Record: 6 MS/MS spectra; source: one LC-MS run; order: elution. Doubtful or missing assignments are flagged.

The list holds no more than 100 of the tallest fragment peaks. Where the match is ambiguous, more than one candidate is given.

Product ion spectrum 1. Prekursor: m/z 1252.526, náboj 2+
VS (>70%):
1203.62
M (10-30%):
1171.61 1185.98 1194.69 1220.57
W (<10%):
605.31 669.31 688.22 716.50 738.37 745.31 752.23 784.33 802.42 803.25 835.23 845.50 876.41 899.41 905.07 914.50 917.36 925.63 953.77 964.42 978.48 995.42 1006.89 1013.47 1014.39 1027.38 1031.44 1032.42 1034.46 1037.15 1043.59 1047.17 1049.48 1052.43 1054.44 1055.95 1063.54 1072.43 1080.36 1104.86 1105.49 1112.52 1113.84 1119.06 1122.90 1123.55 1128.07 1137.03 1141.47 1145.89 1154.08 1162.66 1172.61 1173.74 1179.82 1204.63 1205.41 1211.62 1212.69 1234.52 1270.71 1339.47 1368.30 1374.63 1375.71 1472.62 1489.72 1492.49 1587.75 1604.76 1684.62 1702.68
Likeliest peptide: [+229.1629]-K[+229.1629]EES[+79.9663]EESDDDM[+15.9949]GFGLFD
Estimated probability: 0.99
Cleavages seen: 8 of 16
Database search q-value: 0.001
Neutral mass: 2503.037 Da
Interpreted peaks: 802.42 y7 | 1234.52 y11 | 845.50 b3 | 1270.71 b6 | 1472.62 b8 | 1587.75 b9 | 1702.68 b10 | 1055.95 b14++ | 1112.52 b15++ | 1185.98 b16++ | 914.50 b4-H3PO4 | 995.42 b4-NH3 | 1043.59 b5-H3PO4 | 1123.55 b5-H2O | 1374.63 b8-H3PO4 | 1489.72 b9-H3PO4 | 1604.76 b10-H3PO4 | 876.41 b11-H3PO4++ | 905.07 b12-H3PO4++ | 978.48 b13-H3PO4++ | 1006.89 b14-H3PO4++ | 1063.54 b15-H3PO4++ | 1137.03 b16-H3PO4++ | 1203.62 precursor-H3PO4++ | 803.25 y7 isotope | 1375.71 b8-H3PO4 isotope

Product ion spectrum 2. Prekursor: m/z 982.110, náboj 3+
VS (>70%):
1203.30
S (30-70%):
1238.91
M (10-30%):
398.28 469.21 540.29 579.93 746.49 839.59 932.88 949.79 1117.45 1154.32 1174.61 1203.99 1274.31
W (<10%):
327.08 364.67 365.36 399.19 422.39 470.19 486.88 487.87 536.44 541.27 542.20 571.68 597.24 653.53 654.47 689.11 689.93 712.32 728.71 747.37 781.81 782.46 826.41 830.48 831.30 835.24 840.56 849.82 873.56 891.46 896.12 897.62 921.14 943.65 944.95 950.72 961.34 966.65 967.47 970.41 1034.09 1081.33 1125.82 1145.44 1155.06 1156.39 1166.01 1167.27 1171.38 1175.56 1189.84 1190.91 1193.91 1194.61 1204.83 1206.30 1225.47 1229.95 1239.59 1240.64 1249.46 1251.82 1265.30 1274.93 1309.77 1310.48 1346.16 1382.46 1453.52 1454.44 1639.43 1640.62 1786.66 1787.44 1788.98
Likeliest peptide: [+42.0106]-AAAAAAAGDSDS[+79.9663]WDADAFSVEDPVRK[+229.1629]
Estimated probability: 0.55
Next best: [+42.0106]-AAAAAAAGDS[+79.9663]DSWDADAFSVEDPVRK[+229.1629] [0.40]
Protein: Eukaryotic translation initiation factor 3 subunit J (EIF3J, O75822)
Neutral mass: 2943.308 Da
Interpreted peaks, taking the likeliest candidate: 364.67 y4++ | 422.39 y5++ | 486.88 y6++ | 536.44 y7++ | 579.93 y8++ | 653.53 y9++ | 689.11 y10++ | 746.49 y11++ | 839.59 y13++ | 932.88 y14++ | 1117.45 y17++ | 1174.61 y18++ | 1203.30 y19++ | 1238.91 y20++ | 1274.31 y21++ | 1309.77 y22++ | 873.56 y22+++ | 327.08 b4 | 398.28 b5 | 469.21 b6 | 540.29 b7 | 597.24 b8 | 1081.33 b12 | 1382.46 b14 | 1453.52 b15 | 1786.66 b18 | 1125.82 y18-H3PO4++ | 1154.32 y19-H3PO4++ | 1189.84 y20-H3PO4++ | 1249.46 b13-H2O | 949.79 precursor-H3PO4+++ | 399.19 b5 isotope | 470.19 b6 isotope | 541.27 b7 isotope | 1454.44 b15 isotope

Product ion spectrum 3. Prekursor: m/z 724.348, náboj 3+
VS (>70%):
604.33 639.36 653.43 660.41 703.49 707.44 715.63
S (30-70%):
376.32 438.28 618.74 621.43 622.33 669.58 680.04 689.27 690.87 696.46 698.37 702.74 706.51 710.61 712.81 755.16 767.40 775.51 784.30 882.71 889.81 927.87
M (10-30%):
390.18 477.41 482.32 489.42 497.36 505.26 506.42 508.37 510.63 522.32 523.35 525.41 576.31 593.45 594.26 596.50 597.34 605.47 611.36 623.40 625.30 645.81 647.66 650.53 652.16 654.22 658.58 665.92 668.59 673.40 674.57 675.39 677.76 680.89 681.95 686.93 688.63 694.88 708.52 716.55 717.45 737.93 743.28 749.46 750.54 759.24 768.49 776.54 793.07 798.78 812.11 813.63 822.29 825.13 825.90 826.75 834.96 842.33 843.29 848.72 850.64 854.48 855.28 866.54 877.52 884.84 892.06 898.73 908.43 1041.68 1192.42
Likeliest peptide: [+229.1629]-DEDWNMGDIVYTLTNR
Estimated probability: 0.90
Cleavages seen: 7 of 15
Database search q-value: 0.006
Protein: 1,4-alpha-glucan-branching enzyme (GBE1, Q04446)
Neutral mass: 2170.022 Da
Interpreted peaks: 390.18 y3 | 604.33 y5 | 767.40 y6 | 866.54 y7 | 576.31 y10++ | 1192.42 b8 | 653.43 b9++ | 702.74 b10++ | 784.30 b11++ | 834.96 b12++ | 749.46 y6-H2O | 882.71 b13-H2O++ | 775.51 b4 or b11-H2O++ | 605.47 y5 isotope | 768.49 y6 isotope

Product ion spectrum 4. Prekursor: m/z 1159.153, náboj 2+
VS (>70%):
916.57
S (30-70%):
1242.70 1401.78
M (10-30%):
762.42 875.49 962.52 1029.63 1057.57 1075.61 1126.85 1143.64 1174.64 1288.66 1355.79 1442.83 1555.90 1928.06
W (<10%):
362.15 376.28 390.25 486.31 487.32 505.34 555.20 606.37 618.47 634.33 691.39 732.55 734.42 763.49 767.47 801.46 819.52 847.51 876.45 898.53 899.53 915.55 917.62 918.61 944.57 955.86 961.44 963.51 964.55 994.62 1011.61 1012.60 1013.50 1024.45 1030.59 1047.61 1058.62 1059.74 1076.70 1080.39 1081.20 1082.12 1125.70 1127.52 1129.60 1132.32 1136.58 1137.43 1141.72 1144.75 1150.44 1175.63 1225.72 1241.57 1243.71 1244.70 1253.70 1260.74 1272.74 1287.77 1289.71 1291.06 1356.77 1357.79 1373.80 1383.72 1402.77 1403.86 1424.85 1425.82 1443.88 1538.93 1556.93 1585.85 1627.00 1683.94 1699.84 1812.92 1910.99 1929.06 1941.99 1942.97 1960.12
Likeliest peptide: [+229.1629]-C[+57.0215]PFGALSIVNLPSNLEK[+229.1629]
Estimated probability: 0.99
Cleavages seen: 15 of 16
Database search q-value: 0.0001
Protein: ATP-binding cassette sub-family E member 1 (ABCE1, P61221)
Neutral mass: 2316.291 Da
Interpreted peaks: 376.28 y1 | 505.34 y2 | 618.47 y3 | 732.55 y4 | 819.52 y5 | 916.57 y6 | 1029.63 y7 | 1143.64 y8 | 1242.70 y9 | 1355.79 y10 | 1442.83 y11 | 1555.90 y12 | 1627.00 y13 | 1683.94 y14 | 1928.06 y16 | 964.55 y16++ | 390.25 b1 | 634.33 b3 | 691.39 b4 | 762.42 b5 | 875.49 b6 | 962.52 b7 | 1075.61 b8 | 1174.64 b9 | 1288.66 b10 | 1401.78 b11 | 1585.85 b13 | 1941.99 b16 | 898.53 y6-H2O | 1011.61 y7-H2O | 1012.60 y7-NH3 | 1225.72 y9-NH3 | 1425.82 y11-NH3 | 944.57 b7-H2O | 1057.57 b8-H2O | 362.15 a1 | 606.37 a3 | 734.42 a5 | 847.51 a6 | 1047.61 a8 | 1373.80 a11 | 763.49 b5 isotope | 876.45 b6 isotope | 917.62 y6 isotope | 963.51 b7 isotope | 1013.50 y7-NH3 isotope | 1030.59 y7 isotope | 1058.62 b8-H2O isotope | 1076.70 b8 isotope | 1144.75 y8 isotope | 1175.63 b9 isotope | 1243.71 y9 isotope | 1289.71 b10 isotope | 1356.77 y10 isotope | 1402.77 b11 isotope | 1443.88 y11 isotope | 1556.93 y12 isotope | 1929.06 y16 isotope | 1942.97 b16 isotope

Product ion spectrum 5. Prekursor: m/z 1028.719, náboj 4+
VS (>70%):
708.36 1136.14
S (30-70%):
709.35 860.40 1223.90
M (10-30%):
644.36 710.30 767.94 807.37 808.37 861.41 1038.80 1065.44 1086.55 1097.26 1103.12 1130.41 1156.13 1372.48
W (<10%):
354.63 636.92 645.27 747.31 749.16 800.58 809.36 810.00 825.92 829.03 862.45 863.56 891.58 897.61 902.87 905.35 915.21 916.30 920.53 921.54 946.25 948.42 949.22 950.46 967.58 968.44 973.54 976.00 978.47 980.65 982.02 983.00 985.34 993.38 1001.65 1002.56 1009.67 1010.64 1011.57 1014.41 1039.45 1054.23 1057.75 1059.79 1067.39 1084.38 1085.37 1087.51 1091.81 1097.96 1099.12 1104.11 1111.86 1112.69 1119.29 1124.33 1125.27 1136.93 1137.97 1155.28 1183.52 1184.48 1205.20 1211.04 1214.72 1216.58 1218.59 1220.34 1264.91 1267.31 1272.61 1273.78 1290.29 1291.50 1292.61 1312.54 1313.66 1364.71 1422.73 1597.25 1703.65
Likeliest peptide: [+229.1629]-C[+57.0215]VEELPEWNFDGSSTLQSEGSNSDMYLVPAAM[+15.9949]FR
Estimated probability: 0.90
Cleavages seen: 9 of 33
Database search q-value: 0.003
Protein: Glutamine synthetase (GLUL, P15104)
Neutral mass: 4110.847 Da
Interpreted peaks: 708.36 y6 | 807.37 y7 | 920.53 y8 | 1214.72 y10 | 1290.29 y24++ | 747.31 b4 | 860.40 b5 | 1086.55 b7 | 1272.61 b8 | 1065.44 y9-H2O | 1223.90 y23-H2O++ or y23-NH3++ | 709.35 y6 isotope | 861.41 b5 isotope | 1087.51 b7 isotope | 1273.78 b8 isotope

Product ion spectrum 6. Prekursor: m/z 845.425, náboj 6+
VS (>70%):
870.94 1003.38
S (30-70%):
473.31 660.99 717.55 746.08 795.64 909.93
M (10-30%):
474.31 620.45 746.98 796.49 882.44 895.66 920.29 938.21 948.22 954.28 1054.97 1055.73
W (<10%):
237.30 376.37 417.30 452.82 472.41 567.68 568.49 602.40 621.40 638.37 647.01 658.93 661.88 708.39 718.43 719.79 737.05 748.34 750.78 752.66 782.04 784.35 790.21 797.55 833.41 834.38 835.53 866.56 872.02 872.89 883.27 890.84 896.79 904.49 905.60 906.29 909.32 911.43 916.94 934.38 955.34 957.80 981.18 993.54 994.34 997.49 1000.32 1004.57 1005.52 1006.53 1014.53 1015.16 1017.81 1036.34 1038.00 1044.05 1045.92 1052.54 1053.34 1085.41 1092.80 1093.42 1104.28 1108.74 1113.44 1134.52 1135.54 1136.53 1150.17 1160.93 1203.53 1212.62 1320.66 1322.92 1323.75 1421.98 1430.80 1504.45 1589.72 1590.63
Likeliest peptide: [+229.1629]-EAM[+15.9949]QQADDWLGVPQVITPEEIIHPDVDEHSVMTYLSQFPK[+229.1629]
Estimated probability: 0.90
Cleavages seen: 11 of 39
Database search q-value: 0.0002
Protein: Filamin-B (FLNB, O75369)
Neutral mass: 5066.506 Da
Interpreted peaks: 376.37 y1 | 473.31 y2 | 237.30 y2++ | 620.45 y3 | 748.34 y4 | 835.53 y5 | 833.41 b5 | 1134.52 b8 | 1320.66 b9 | 660.99 b9++ | 717.55 b10++ | 746.08 b11++ | 1589.72 b12 | 795.64 b12++ | 474.31 y2 isotope | 621.40 y3 isotope | 1135.54 b8 isotope | 1590.63 b12 isotope

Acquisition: The sample analysed here came from Homo sapiens. Conditions of this sample: fraction: 5. Proteins were digested with trypsin. Setup: Orbitrap Fusion Lumos, CID. MS2 resolution: low (0.5 m/z tolerance).